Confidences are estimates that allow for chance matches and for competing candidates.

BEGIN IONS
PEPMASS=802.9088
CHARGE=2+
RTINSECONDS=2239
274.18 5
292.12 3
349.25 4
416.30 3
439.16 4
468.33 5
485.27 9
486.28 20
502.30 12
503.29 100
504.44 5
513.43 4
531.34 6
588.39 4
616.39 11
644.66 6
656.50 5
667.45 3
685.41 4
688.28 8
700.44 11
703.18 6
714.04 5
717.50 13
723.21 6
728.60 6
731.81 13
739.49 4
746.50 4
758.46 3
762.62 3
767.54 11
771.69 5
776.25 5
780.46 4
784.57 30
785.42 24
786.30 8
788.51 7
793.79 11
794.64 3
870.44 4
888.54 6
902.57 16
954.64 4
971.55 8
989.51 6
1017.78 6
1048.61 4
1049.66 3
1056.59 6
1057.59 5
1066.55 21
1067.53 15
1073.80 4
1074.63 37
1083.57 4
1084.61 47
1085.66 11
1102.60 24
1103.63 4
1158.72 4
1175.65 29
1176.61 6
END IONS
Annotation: y4+ at 503.29; b12-H2O+ at 1084.61; y10+ at 1074.63; y11+ at 1175.65; b12+ at 1102.60; y4-NH3+ at 486.28; y8+ at 902.57; y14++ at 731.81; y6+ at 717.50; y6-NH3+ at 700.44; y5+ at 616.39; b12-H2O+ 13C at 1085.66; parent-H2O++ at 793.79; y15++ at 767.54; y4-H2O+ at 485.27; y13++ at 688.28; b11-H2O+ at 971.55; y7+ at 788.51; y11+ 13C at 1176.61; b10+ at 888.54; y10-H2O+ at 1056.59; b6+ at 531.34; b11+ at 989.51; y4+ 13C at 504.44; y2-H2O+ at 274.18; b12+ 13C at 1103.63; b8-H2O+ at 685.41; b10-H2O+ at 870.44; b6-H2O+ at 513.43; b7+ at 588.39; y2+ at 292.12
Candidate: AASSLTGDNATIPNHK(+8)
Assignment confidence: high
Could also be: none close
Elemental formula: C60[13C]6H109N19[15N]2O25
Theoretical neutral mass: 1603.8045 Da
Matched intensity: 66%
Source protein: Uncharacterized protein SAV0968 (SAV0968, Q99VC2)
Location: 122-137
Residues the ladder does not order: S4-L5, P13-N14, H15-K16

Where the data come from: In terms of species, the sample is from Staphylococcus aureus subsp. aureus str. Newman. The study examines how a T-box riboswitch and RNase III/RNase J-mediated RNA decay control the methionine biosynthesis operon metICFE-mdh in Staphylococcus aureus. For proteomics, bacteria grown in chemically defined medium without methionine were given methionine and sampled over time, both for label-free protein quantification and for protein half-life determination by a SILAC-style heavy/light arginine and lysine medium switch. Proteolysis was carried out with trypsin. Frag. method: CID. Fragments were measured at unit resolution, so match them within 0.5 m/z.